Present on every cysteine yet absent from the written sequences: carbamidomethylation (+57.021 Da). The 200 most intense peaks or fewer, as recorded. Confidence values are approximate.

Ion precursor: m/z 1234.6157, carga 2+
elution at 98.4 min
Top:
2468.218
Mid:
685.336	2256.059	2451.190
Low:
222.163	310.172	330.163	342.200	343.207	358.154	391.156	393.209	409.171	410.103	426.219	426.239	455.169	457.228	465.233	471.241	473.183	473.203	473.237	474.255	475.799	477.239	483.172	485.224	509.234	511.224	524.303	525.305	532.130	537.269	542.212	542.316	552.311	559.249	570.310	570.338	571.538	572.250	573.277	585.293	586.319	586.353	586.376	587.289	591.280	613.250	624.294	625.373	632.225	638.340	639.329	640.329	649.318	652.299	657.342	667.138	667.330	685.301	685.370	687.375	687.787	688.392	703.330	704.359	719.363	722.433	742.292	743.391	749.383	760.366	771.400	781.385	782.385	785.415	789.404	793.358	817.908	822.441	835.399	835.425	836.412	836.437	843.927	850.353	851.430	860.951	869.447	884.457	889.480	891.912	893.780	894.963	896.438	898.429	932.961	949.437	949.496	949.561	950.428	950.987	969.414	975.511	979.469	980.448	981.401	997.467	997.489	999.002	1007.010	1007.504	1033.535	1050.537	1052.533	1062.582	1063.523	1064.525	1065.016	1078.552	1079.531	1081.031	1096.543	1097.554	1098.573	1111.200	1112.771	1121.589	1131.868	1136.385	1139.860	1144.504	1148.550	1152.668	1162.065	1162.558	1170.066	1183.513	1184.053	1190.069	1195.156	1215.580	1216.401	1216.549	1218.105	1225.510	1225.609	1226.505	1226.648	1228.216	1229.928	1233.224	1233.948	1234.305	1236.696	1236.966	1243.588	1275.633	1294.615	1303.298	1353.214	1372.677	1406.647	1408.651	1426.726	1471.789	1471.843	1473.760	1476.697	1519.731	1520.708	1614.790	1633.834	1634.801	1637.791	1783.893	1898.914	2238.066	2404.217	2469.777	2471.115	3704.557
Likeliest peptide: LVEDLDPNTVM(ox)YLISYIYYK [near certain, 99%]
Calculated monoisotopic mass: 2467.2233 Da; Precursor mass error: -2.6 ppm; Intensity explained: 78%; Cleavages seen: 16 of 19; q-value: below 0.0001; Neutral mass: 2467.217 Da; Residues the ladder does not order: L1-V2, T9-V10, Y19-K20
Peaks accounted for: [(310.172, "y2"), (342.200, "b3"), (343.207, "b3 M+1"), (457.228, "b4"), (473.183, "internal EDLD"), (473.237, "y3"), (537.269, "internal M(ox)YLI"), (542.316, "a5"), (559.249, "internal PNTVM(ox)"), (570.310, "b5"), (586.319, "y4"), (657.342, "a6"), (667.330, "b6-H2O"), (685.336, "b6"), (749.383, "y5"), (835.399, "y13-NH3²⁺"), (836.412, "y6"), (843.927, "y13²⁺"), (896.438, "b8"), (949.496, "y7"), (979.469, "b9-H2O"), (980.448, "b9-NH3"), (997.489, "y16-H2O²⁺"), (1062.582, "y8"), (1096.543, "b10"), (1097.554, "b10 M+1"), (1215.580, "a11"), (1225.609, "p-H2O²⁺"), (1243.588, "b11"), (1372.677, "y10"), (1406.647, "b12"), (1519.731, "b13"), (1614.790, "b14-H2O"), (1783.893, "y14"), (1898.914, "y15"), (2238.066, "y18-H2O"), (2256.059, "y18"), (2468.218, "p")]

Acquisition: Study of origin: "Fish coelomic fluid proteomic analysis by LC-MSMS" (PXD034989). Proteolytic enzyme: trypsin. The peptides were measured on timsTOF Pro.